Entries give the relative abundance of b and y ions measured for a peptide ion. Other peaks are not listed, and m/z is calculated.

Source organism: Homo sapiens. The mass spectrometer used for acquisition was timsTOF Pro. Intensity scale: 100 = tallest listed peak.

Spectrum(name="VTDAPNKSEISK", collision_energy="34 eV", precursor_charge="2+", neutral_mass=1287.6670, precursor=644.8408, mzs=[1189.606, 1088.558, 1055.537, 973.531, 942.453, 902.494, 813.410, 805.441, 691.398, 563.304, 476.271, 387.187, 347.229, 316.150, 234.145, 201.123], intensities=[19, 21, 34, 60, 10, 76, 25, 33, 18, 43, 49, 44, 100, 65, 55, 39], ion=["y11", "y10", "b10", "y9", "b9", "y8", "b8", "y7", "y6", "y5", "y4", "b4", "y3", "b3", "y2", "b2"])

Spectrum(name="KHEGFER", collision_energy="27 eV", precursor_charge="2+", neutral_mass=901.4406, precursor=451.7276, mzs=[774.353, 637.294, 508.251, 452.225, 451.230, 395.204, 304.162, 266.161], intensities=[72, 100, 62, 33, 33, 19, 19, 15], ion=["y6", "y5", "y4", "b4", "y3", "b3", "y2", "b2"])

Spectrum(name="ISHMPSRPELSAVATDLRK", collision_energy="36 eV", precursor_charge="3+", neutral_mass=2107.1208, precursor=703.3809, mzs=[885.980, 873.515, 820.460, 809.409, 802.478, 771.934, 703.410, 703.366, 653.832, 653.308, 650.367, 632.373, 618.314, 531.325, 518.256, 469.223, 437.261, 416.298, 401.743, 338.182, 303.214], intensities=[38, 23, 30, 18, 36, 42, 15, 54, 17, 7, 31, 19, 38, 13, 42, 39, 30, 52, 48, 100, 8], ion=["y16 2+", "y8", "y15 2+", "b7", "y7", "y14 2+", "y6", "b13 2+", "b12 2+", "b6", "y12 2+", "y5", "b11 2+", "y4", "b9 2+", "b4", "y8 2+", "y3", "y7 2+", "b3", "y2"])

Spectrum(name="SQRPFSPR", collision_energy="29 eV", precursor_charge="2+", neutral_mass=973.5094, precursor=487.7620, mzs=[887.485, 703.352, 616.320, 603.325, 506.272, 469.252, 372.199, 359.204, 272.172, 216.098], intensities=[6, 36, 8, 100, 33, 6, 15, 6, 28, 30], ion=["y7", "b6", "b5", "y5", "y4", "b4", "b3", "y3", "y2", "b2"])